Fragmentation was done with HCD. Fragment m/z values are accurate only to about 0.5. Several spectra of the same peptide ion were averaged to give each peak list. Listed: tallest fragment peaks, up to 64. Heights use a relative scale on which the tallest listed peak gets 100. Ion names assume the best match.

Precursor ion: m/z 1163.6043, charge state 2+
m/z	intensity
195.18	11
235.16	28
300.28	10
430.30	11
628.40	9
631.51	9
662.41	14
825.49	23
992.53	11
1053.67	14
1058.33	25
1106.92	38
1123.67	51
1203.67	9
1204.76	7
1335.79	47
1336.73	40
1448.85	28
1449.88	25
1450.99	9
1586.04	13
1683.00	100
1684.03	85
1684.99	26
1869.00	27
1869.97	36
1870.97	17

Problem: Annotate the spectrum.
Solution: 1683.00 is y14 | 1684.03 is y14 isotope | 1123.67 is y9 | 1335.79 is y11 | 1336.73 is y11 isotope | 1106.92 is y19^2 | 1869.97 is y16 isotope | 1448.85 is y12 | 1869.00 is y16 | 1449.88 is y12 isotope | 1058.33 is y18^2 | 825.49 is y6 | 662.41 is y5 | 1586.04 is y13 | 430.30 is a4 | 195.18 is b2-17 | 1203.67 is b11 | 1204.76 is b11 isotope

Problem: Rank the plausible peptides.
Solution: NPFVGEPHLVLAQVYLNMER 99%

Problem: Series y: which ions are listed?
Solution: y5, y6, y9, y11, y12, y13, y14, y16, y18 and y19.

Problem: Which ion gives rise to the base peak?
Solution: The ion y14 accounts for m/z 1683.00: the last 14 residues (PHLVLAQVYLNMER), charge 1+.

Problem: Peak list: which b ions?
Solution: b11.